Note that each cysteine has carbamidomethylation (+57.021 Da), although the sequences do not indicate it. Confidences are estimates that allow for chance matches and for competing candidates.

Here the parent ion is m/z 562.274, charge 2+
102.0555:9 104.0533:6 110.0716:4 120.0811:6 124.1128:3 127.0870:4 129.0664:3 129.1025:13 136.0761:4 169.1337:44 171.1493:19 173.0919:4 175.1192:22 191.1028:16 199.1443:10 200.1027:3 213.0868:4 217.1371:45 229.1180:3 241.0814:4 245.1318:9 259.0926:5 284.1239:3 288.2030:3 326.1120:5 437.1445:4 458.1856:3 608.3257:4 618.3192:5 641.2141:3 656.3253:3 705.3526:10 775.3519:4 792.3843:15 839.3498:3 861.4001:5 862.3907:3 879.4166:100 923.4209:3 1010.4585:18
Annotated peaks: {"175.12": "y1", "618.32": "y5", "705.35": "y6", "792.38": "y7", "879.42": "y8", "1010.46": "y9", "245.13": "b2", "775.35": "y7-NH3", "861.40": "y8-H2O", "862.39": "y8-NH3", "217.14": "a2", "102.06": "imm(E)", "104.05": "imm(M)"}
Rank 1: IMSSSSNLER (99%)
Modifications: none
From protein: Leucine-rich repeat protein (LRRP), putative (Tb07.43M14.360, Q57V18)
Position in protein: 461-470

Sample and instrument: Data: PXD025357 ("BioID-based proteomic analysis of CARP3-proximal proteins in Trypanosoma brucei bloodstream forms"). The specimen is from Trypanosoma brucei. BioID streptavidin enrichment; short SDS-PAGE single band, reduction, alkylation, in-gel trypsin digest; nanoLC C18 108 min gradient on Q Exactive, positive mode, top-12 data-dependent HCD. Experimental condition: material: cells; time: bloodstream form. Protease used: trypsin. Instrument for these spectra: Q Exactive. Fragments with a clear isotope pattern were recalculated as singly charged ions.